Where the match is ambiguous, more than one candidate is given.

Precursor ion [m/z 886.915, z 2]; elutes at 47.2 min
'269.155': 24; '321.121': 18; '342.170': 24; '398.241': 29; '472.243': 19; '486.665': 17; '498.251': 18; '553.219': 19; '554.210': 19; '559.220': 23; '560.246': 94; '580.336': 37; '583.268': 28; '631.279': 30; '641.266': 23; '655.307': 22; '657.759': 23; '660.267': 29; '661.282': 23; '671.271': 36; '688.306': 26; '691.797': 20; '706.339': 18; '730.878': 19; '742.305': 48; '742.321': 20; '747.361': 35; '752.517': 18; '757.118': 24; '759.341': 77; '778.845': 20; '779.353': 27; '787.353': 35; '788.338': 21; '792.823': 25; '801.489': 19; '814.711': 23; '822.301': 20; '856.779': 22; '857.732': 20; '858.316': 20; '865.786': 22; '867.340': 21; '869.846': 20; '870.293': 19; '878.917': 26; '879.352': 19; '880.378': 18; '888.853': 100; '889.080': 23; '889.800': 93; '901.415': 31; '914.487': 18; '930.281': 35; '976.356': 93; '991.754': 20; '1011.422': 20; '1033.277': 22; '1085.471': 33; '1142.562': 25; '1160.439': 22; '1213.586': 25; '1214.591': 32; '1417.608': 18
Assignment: TNC(cam)NVAVINVGAPAAGMN
Confidence: good
Elemental formula: C72H121N23O25S2 | Theoretical neutral mass: 1771.8345 Da | Share of listed intensity explained: 24% | Bonds covered: 7 of 17 | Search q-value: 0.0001 | Neutral mass: 1771.815 Da | Cleavage: one end was not made by the enzyme
Assignments:
- y3, 321.121
- y6, 560.246
- y7, 631.279
- b6, 660.267
- y8-NH3, 671.271
- y8, 688.306
- b7-NH3, 742.321
- b7, 759.341
- y10, 901.415
- b11, 1142.562
- b12, 1213.586
- b12 isotope, 1214.591

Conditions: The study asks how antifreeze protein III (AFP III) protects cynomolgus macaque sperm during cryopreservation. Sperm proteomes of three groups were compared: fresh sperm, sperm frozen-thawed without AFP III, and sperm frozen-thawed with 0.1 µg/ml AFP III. Conditions of this sample: organism: Macaca fascicularis; material: sperm. Cleaved with trypsin. Measured on timsTOF Pro.